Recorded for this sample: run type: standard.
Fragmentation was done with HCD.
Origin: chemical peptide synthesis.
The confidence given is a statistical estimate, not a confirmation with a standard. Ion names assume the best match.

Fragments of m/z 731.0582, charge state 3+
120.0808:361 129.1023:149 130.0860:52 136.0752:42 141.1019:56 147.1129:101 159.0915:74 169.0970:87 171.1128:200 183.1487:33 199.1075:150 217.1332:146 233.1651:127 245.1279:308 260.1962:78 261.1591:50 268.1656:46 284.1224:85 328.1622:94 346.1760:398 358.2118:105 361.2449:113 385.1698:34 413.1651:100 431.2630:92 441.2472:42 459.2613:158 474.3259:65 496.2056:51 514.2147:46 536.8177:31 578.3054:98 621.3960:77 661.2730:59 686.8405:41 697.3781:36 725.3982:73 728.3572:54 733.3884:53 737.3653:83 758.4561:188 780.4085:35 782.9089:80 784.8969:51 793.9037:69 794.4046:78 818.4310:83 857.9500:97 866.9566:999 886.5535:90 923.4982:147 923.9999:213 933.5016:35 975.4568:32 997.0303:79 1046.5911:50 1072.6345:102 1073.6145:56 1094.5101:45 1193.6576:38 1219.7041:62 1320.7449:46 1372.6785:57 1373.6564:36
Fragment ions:
147.1129 y1 +K
260.1962 y2 +L
361.2449 y3 +T
474.3259 y4 +L
621.3960 y5 +F
758.4561 y6 +H
886.5535 y7 +K
1072.6345 y8 +W
536.8177 y8^2
1219.7041 y9 +F
1320.7449 y10 +T
725.3982 y11^2 +E
782.9089 y12^2 +D
818.4310 y13^2 +A
866.9566 y14^2 +P
923.4982 y15^2 +L
997.0303 y16^2 +F
697.3781 y17^3 +P
199.1075 b2 +TP
346.1760 b3 +F
459.2613 b4 +L
129.1023 y1-H2O
130.0860 y1-NH3
857.9500 y14-H2O^2
328.1622 b3-H2O
441.2472 b4-H2O
171.1128 a2
431.2630 a4
141.1019 int. PA-CO
169.0970 int. PA
217.1332 int. PF-CO
233.1651 int. FL-CO
245.1279 int. PF
261.1591 int. FL
284.1224 int. PAD
358.2118 int. PFL
413.1651 int. PADE
514.2147 int. PADET
120.0808 imm F
159.0915 imm W
923.9999 y15^2 isotope
Top hit: TPFLPADETFWKHFLTLK
P(correct): 99%
Chemical formula: C108H155N23O26; Theoretical neutral mass: 2190.1514 Da; Precursor error: +0.6 ppm; Bonds covered: 17 of 17; Precursor neutral mass: 2190.153 Da; Residues whose order the peaks leave open: none